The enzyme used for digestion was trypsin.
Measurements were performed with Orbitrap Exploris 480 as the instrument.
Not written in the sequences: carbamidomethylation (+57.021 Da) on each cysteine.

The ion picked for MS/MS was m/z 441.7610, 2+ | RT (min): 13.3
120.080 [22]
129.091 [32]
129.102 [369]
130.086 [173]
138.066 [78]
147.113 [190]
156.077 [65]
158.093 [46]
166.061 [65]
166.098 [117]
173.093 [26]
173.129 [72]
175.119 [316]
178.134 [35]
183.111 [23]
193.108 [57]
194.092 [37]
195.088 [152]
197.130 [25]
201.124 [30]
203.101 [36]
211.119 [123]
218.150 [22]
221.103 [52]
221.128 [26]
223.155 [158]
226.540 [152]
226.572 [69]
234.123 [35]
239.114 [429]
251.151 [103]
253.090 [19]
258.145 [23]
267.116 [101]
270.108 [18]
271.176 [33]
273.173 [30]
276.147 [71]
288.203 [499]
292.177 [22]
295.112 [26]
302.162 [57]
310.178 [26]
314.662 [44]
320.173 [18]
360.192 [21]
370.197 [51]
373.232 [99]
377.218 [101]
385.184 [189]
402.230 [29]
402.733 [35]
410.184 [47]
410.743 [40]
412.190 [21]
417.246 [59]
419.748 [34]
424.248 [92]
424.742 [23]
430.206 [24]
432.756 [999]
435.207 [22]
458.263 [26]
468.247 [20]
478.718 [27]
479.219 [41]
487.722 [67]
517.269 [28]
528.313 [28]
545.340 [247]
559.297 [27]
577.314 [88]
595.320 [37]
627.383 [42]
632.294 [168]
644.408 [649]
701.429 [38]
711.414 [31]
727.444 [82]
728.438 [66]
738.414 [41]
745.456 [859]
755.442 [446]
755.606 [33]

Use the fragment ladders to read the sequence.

The 2+ precursor at m/z 441.7610 corresponds to a neutral mass of 881.507 Da.

Stepping through the y ions from the C-terminus, beginning from water plus a proton (19.018):
y1 175.119: +156.101 = R
y2 288.203: +113.084 = L/I
y3 417.246: +129.043 = E
y4 545.340: +128.094 = K
y5 644.408: +99.068 = V
y6 745.456: +101.048 = T
How far from the last y ion to MH+? 137.06 = H

b series, reading in from the N-terminus, initial value a proton (1.007):
b2 239.114: +238.107 = maybe H + T; order not shown
b? 595.320: +356.206 = a gap, not read here
Going from the last b ion to the whole peptide (MH+ minus water): 269.18 = maybe L/I + R; order not shown

The match is HTVKELR (calculated mass 881.508 Da). The ladders do not distinguish L from I.

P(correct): 0.99
Matched peaks:
mz,ion
175.12,y_1
288.20,y_2
417.25,y_3
545.34,y_4
273.17,y_4^2
644.41,y_5
745.46,y_6
373.23,y_6^2
239.11,b_2
595.32,b_5
158.09,y_1-17
271.18,y_2-17
528.31,y_4-17
627.38,y_5-17
727.44,y_6-18
221.10,b_2-18
320.17,b_3-18
577.31,b_5-18
211.12,a_2
432.76,precursor-18^2
173.13,TV-28 internal
183.11,TV-18 internal
201.12,TV internal
258.15,KE internal
458.26,TVKE internal